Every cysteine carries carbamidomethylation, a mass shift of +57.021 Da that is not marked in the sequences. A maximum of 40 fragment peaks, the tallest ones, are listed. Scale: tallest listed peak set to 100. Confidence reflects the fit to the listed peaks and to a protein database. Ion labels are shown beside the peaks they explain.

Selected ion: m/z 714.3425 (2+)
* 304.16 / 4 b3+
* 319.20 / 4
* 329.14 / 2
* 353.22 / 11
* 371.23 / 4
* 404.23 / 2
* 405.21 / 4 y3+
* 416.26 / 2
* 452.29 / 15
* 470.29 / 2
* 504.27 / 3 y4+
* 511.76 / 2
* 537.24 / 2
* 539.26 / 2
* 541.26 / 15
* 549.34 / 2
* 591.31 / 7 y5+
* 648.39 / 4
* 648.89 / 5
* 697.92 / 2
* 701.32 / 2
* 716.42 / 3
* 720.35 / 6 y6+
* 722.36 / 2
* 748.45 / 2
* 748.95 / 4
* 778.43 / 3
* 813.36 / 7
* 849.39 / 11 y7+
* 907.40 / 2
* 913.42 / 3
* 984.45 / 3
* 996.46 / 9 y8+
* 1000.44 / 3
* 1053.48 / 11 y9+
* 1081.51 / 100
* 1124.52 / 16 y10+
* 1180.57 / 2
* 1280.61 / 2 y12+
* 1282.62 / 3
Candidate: FGVAGFEESVETR
Confidence in the match: 99%
Next best: none close
PTMs: none | Formula: C63H94N16O22 | Theoretical neutral mass: 1426.6729 Da | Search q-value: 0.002 | Precursor neutral mass: 1426.670 Da | Specificity: one end was not made by the enzyme | Order not fixed by the main ion series: G2-V3, E11-R13

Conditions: The sample was prepared from Arabidopsis thaliana. Experimental condition: extract: IgG bead affinity purification, in-gel tryptic digest. Enzymatic digestion was performed using trypsin. Measured on maXis.